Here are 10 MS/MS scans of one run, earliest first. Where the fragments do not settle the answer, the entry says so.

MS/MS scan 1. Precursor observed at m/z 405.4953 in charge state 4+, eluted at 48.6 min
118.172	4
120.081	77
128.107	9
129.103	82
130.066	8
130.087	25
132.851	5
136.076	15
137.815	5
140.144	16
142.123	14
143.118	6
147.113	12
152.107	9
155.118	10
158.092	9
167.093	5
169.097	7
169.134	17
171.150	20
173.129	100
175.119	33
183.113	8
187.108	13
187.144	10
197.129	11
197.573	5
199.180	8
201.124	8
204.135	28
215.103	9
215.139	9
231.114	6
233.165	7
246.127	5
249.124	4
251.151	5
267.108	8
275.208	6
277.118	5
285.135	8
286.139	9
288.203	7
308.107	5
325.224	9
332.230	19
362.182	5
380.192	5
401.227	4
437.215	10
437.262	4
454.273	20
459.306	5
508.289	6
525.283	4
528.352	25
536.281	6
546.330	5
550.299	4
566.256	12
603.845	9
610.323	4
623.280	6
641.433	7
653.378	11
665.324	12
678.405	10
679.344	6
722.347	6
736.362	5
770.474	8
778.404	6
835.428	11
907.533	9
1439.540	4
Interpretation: ITVVDALHEIPVK[Carbamidomethyl]K, fair
Annotation:
147.113,y1+
332.230,y2+
528.352,y4+
641.433,y5+
770.474,y6+
907.533,y7+
454.273,y7++
546.330,y9++
603.845,y10++
653.378,y11++
215.139,b2+
129.103,y1-H2O+
130.087,y1-NH3+
197.129,b2-H2O+
187.144,a2+

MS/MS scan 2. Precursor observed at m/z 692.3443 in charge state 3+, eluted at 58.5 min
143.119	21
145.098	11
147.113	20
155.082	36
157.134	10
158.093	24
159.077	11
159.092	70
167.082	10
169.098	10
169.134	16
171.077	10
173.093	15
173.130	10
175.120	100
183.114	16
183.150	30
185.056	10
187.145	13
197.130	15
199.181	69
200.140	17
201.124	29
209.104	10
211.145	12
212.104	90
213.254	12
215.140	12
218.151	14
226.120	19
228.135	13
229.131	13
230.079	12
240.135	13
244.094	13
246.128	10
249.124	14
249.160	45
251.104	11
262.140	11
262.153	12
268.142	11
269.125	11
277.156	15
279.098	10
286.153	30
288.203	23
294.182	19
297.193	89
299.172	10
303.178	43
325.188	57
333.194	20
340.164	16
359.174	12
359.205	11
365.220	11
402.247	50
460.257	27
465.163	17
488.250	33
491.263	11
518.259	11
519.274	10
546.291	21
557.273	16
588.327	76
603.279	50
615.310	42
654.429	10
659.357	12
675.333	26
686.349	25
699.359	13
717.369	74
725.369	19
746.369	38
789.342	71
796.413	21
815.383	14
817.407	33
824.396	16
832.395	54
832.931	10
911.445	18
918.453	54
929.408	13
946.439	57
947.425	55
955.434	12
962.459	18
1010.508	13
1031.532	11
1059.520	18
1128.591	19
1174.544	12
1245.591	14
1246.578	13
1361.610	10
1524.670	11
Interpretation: IIPGGIYDADLNDEWVQR as its M+1 isotope, speculative / IIPGGIYDADLN[Deamidated]DEWVQR, speculative
Deamidation and a 13C precursor both add about 1 Da.
Annotation, taking the likeliest candidate:
175.120,y1+
303.178,y2+
402.247,y3+
588.327,y4+
717.369,y5+
832.395,y6+
946.439,y7+
1059.520,y8+
1174.544,y9+
1245.591,y10+
1128.591,b11+
158.093,y1-NH3+
286.153,y2-NH3+
699.359,y5-H2O+
929.408,y7-NH3+
199.181,a2+
212.104,internal-PGG
228.135,internal-GGI
325.188,internal-IPGG
465.163,internal-YDAD
488.250,internal-PGGIY
603.279,internal-PGGIYD
159.092,Imm-W

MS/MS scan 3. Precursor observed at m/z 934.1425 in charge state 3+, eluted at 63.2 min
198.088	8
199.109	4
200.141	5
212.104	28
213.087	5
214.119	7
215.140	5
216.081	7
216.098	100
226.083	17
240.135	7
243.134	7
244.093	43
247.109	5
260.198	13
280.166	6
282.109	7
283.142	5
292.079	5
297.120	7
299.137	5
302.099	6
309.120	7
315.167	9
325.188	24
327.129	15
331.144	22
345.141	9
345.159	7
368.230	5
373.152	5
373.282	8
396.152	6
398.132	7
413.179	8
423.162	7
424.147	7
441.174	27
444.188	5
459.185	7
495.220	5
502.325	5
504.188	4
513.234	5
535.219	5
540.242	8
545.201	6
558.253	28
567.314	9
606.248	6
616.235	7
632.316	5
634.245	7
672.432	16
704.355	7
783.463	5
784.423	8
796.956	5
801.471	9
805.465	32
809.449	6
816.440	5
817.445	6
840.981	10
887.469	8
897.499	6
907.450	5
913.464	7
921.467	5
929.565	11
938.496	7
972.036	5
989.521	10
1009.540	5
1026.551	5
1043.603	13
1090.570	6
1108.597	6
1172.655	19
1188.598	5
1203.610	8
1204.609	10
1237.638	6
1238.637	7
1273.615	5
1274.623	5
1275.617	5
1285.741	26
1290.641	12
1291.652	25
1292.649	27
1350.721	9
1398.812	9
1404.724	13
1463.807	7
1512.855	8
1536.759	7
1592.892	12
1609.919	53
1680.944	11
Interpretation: [Carbamidomethyl]-DATNVGDEGGFAPNILENKEGLELLK, fair
Annotation:
260.198,y2+
373.282,y3+
502.325,y4+
672.432,y6+
801.471,y7+
929.565,y8+
1043.603,y9+
1172.655,y10+
1285.741,y11+
1398.812,y12+
1512.855,y13+
1609.919,y14+
805.465,y14++
1680.944,y15+
840.981,y15++
244.093,b2+
345.141,b3+
459.185,b4+
558.253,b5+
783.463,y7-H2O+
1592.892,y14-NH3+
796.956,y14-NH3++
226.083,b2-H2O+
327.129,b3-H2O+
441.174,b4-H2O+
540.242,b5-H2O+
216.098,a2+
212.104,internal-PN
214.119,internal-NV
215.140,internal-LE-CO
243.134,internal-LE
283.142,internal-APN
302.099,internal-GDE
315.167,internal-TNV
325.188,internal-PNI
567.314,internal-PNILE

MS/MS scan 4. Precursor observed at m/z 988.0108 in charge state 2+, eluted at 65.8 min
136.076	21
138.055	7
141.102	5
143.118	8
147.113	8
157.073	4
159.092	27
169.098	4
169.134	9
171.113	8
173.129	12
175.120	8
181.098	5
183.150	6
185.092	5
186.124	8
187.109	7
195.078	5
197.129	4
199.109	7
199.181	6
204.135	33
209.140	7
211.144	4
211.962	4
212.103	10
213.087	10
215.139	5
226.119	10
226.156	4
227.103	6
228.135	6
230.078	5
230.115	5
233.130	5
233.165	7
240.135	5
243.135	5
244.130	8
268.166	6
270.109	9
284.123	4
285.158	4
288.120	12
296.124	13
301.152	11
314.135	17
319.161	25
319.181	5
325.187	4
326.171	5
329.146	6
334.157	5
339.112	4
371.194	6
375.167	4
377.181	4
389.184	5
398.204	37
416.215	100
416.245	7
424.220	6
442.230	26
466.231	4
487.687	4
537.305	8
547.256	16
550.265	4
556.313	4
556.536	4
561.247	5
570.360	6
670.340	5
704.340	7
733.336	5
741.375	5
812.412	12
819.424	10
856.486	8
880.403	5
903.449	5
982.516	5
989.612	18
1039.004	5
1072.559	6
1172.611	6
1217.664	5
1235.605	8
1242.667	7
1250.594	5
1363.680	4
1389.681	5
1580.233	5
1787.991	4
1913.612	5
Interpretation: GLPTDKIDAALFWMPN[Deamidated]GK, firm
Cleavages seen: 12 of 17
Protein match: Matrix metalloproteinase-14 (MMP14, P50281)
Annotation:
147.113,y1+
204.135,y2+
319.161,y3+
416.215,y4+
547.256,y5+
733.336,y6+
880.403,y7+
1250.594,y11+
1363.680,y12+
171.113,b2+
268.166,b3+
982.516,b10+
1242.667,b12+
186.124,y2-H2O+
187.109,y2-NH3+
301.152,y3-H2O+
398.204,y4-H2O+
466.231,b5-H2O+
143.118,a2+
270.109,internal-PN[Deamidated]G
296.124,internal-PTD-H2O
314.135,internal-PTD
371.194,internal-IDAA
442.230,internal-PTDK
670.340,internal-PTDKID
159.092,Imm-W

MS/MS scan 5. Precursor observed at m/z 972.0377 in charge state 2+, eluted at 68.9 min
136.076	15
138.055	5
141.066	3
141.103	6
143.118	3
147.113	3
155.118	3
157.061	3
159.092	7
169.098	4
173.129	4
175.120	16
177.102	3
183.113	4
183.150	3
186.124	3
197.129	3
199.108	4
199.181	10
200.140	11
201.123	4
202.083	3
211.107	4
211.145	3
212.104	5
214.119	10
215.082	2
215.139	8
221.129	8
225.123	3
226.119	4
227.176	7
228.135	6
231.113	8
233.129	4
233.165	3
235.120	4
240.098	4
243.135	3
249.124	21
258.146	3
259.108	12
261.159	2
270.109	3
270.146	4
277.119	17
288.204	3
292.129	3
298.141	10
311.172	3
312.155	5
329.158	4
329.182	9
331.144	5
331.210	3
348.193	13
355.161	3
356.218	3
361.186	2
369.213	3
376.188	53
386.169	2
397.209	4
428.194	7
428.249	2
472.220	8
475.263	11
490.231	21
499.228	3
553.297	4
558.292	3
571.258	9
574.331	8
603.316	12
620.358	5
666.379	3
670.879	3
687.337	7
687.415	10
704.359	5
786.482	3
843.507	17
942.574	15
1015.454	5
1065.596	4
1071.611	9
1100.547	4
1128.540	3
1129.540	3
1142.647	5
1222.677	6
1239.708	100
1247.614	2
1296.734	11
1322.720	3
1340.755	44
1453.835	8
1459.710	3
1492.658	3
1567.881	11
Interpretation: [Formyl]-TFVNITPAEVGVLVGKDR, good
Cleavages seen: 14 of 17
Protein match: Profilin-1 (PFN1, P07737)
Annotation:
175.120,y1+
475.263,y4+
574.331,y5+
687.415,y6+
786.482,y7+
843.507,y8+
942.574,y9+
1071.611,y10+
1142.647,y11+
1239.708,y12+
620.358,y12++
1340.755,y13+
670.879,y13++
1453.835,y14+
1567.881,y15+
277.119,b2+
376.188,b3+
490.231,b4+
603.316,b5+
704.359,b6+
1222.677,y12-NH3+
259.108,b2-H2O+
472.220,b4-H2O+
687.337,b6-NH3+
249.124,a2+
348.193,a3+
141.103,internal-PA-CO
169.098,internal-PA
186.124,internal-GK
197.129,internal-IT-H2O
199.108,internal-TP
200.140,internal-NI-CO
214.119,internal-VN
215.139,internal-IT
228.135,internal-NI
270.146,internal-TPA
298.141,internal-PAE
311.172,internal-NIT-H2O
329.182,internal-NIT
361.186,internal-FVN
397.209,internal-PAEV
428.249,internal-VNIT
553.297,internal-PAEVGV

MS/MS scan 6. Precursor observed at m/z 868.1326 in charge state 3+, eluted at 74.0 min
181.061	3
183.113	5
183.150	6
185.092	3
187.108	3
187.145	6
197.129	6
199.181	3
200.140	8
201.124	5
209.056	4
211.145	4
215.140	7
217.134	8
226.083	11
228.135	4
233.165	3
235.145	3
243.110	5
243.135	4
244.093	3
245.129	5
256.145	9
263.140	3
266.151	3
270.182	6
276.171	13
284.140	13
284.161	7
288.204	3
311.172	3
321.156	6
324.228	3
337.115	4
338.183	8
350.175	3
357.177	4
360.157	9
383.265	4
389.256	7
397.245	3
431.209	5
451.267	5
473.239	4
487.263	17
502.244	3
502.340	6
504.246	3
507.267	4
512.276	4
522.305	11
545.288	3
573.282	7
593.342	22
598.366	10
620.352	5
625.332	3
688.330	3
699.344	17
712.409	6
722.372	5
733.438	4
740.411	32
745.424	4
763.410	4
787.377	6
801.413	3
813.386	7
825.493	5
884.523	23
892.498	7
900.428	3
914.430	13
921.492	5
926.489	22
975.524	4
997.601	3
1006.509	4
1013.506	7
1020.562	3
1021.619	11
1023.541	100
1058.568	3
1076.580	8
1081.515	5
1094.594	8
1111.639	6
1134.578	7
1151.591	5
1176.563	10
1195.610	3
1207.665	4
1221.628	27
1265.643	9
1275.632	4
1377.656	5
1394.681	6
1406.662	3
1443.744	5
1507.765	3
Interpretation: FKIIGGEFTTIENQPWFAAIYR as its M+1 isotope, good
Cleavages seen: 16 of 21
Protein match: Urokinase-type plasminogen activator (PLAU, P00749)
Annotation:
338.183,y2+
451.267,y3+
522.305,y4+
593.342,y5+
740.411,y6+
926.489,y7+
1023.541,y8+
512.276,y8++
1151.591,y9+
1265.643,y10+
1394.681,y11+
1507.765,y12+
276.171,b2+
389.256,b3+
502.340,b4+
745.424,b7+
892.498,b8+
1094.594,b10+
1207.665,b11+
321.156,y2-NH3+
1006.509,y8-NH3+
1134.578,y9-NH3+
1377.656,y11-NH3+
598.366,b6-H2O+
975.524,b9-H2O+
1076.580,b10-H2O+
187.145,internal-TI-CO
197.129,internal-TI-H2O
215.140,internal-TI
226.083,internal-EN-H2O
228.135,internal-IGG
243.110,internal-NQ
243.135,internal-IE
244.093,internal-EN
256.145,internal-PW-CO
284.140,internal-PW
357.177,internal-IEN
431.209,internal-PWF
502.244,internal-PWFA
573.282,internal-PWFAA

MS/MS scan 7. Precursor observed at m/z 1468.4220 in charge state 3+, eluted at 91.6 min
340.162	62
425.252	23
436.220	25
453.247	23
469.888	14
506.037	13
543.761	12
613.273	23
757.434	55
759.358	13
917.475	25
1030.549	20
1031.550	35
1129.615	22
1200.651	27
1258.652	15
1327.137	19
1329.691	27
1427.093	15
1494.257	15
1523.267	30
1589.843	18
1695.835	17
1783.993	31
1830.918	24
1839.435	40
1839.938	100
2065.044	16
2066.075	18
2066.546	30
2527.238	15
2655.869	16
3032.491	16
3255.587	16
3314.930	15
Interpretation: LC[Carbamidomethyl]PGGQLPFLLYGTEVHTDTNKIEEFLEAVLC[Carbamidomethyl]PPRYPK as its M+1 isotope, speculative / LC[Carbamidomethyl]PGGQLPFLLYGTEVHTDTN[Deamidated]KIEEFLEAVLC[Carbamidomethyl]PPRYPK, speculative
Deamidation and a 13C precursor both add about 1 Da.
Annotation, taking the likeliest candidate:
757.434,y6+
1030.549,y8+
1129.615,y9+
1200.651,y10+
1329.691,y11+
1589.843,y13+
2065.044,y36++
613.273,b6+
1830.918,y15-NH3+
3255.587,b29-H2O+
340.162,internal-PGGQ
453.247,internal-PGGQL
1031.550,y8+ isotope

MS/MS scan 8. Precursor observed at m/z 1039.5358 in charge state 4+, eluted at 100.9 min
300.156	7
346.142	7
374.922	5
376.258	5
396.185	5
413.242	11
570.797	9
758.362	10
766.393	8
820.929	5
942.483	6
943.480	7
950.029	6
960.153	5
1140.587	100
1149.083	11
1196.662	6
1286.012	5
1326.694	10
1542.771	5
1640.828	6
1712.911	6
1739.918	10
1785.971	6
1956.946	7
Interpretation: IGELLDQASVTREEVVSELGNGIAAFESVPTAIYC[Carbamidomethyl]FLR as its M+1 isotope, tentative / IGELLDQASVTREEVVSELGN[Deamidated]GIAAFESVPTAIYC[Carbamidomethyl]FLR, speculative
Deamidation and a 13C precursor both add about 1 Da.
Annotation, taking the likeliest candidate:
758.362,y5+
942.483,y7+
1140.587,y9+
570.797,y9++
1326.694,y11+
300.156,b3+
413.242,b4+
820.929,b15++
1739.918,b16+
1149.083,b22++
943.480,y7+ isotope

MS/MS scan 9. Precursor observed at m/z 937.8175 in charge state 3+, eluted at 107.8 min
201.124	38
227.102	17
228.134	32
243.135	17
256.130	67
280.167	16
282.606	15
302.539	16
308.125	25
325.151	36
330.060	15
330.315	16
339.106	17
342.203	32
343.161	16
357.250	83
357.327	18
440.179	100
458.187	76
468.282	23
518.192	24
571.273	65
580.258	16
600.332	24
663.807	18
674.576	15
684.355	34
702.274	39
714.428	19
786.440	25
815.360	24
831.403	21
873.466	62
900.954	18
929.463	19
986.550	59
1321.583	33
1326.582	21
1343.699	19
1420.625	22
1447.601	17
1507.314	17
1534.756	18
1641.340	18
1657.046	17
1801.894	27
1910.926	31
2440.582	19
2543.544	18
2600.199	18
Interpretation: [Formyl]-NLSDLIDLVPSLC[Carbamidomethyl]EDLLSSVDQPLK, good
Cleavages seen: 12 of 24
Protein match: F-actin-capping protein subunit beta (CAPZB, P47756)
Annotation:
357.250,y3+
600.332,y5+
786.440,y7+
873.466,y8+
986.550,y9+
1343.699,y12+
900.954,y16++
256.130,b2+
343.161,b3+
458.187,b4+
571.273,b5+
684.355,b6+
468.282,y4-NH3+
325.151,b3-H2O+
440.179,b4-H2O+
228.134,a2+
201.124,internal-LS
342.203,internal-DLI
518.192,internal-LC[Carbamidomethyl]ED
702.274,internal-PSLC[Carbamidomethyl]ED

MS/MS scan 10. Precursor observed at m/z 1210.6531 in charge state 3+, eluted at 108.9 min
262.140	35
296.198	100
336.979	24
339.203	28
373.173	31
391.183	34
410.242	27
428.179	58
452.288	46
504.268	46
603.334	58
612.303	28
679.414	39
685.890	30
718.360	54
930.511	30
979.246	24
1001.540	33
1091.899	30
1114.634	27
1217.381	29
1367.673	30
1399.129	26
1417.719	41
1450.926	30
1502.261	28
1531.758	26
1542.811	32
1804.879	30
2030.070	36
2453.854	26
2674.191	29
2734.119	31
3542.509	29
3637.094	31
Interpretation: ITVVGVGAVGMAC[Carbamidomethyl]AISILMKDLADELALVDVIEDK as its M+1 isotope, good
Cleavages seen: 11 of 34
Protein match: L-lactate dehydrogenase A chain (LDHA, P00338)
Annotation:
262.140,y2+
391.183,y3+
504.268,y4+
603.334,y5+
718.360,y6+
930.511,y8+
1001.540,y9+
1114.634,y10+
1542.811,y14+
2030.070,y18+
1502.261,y28++
373.173,y3-H2O+
296.198,b3-H2O+
452.288,b5-H2O+
679.414,b8-H2O+

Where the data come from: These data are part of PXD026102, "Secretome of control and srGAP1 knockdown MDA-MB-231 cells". Sample organism: Homo sapiens. Recorded for this sample: strain: MDA-MB-231; material: conditioned medium (secretome); health: breast cancer; time: 48 h conditioning. The enzyme used for digestion was trypsin. The spectra were recorded on Q Exactive HF.